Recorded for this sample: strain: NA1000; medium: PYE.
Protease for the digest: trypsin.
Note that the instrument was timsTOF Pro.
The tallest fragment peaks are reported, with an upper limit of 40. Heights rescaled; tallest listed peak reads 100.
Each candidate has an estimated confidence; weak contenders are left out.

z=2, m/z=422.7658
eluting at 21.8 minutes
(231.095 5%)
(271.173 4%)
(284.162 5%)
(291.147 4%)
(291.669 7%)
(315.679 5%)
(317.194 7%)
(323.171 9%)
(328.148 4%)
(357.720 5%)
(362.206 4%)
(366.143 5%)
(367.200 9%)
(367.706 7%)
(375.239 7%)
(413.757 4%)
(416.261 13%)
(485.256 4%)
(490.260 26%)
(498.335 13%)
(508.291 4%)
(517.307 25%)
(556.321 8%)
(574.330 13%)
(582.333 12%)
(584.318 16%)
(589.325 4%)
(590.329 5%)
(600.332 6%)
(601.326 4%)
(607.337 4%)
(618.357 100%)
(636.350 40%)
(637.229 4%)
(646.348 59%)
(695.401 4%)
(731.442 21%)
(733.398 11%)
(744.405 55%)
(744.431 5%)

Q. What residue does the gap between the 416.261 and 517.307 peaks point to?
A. Between the peaks lies a gap of 101.046, matching threonine (T), for which the residue mass is 101.048.

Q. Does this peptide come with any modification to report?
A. No.

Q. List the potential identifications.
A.
  LLTTVAAR: very strong, 99%

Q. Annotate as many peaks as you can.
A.
m/z 317.19: y3
m/z 416.26: y4
m/z 517.31: y5
m/z 618.36: y6
m/z 731.44: y7
m/z 601.33: y6-NH3
m/z 413.76: p-H2O(2+)

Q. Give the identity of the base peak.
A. Ion: y6. m/z: 618.357. Corresponds to the last 6 residues (TTVAAR), charge 1+.

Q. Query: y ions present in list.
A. y3, y4, y5, y6 and y7.

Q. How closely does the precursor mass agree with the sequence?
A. Calculated m/z: 422.7662; error: -0.9 ppm.

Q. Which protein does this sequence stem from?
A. Glycerol kinase (glpK, A0A0H3C917), residues 284 to 291.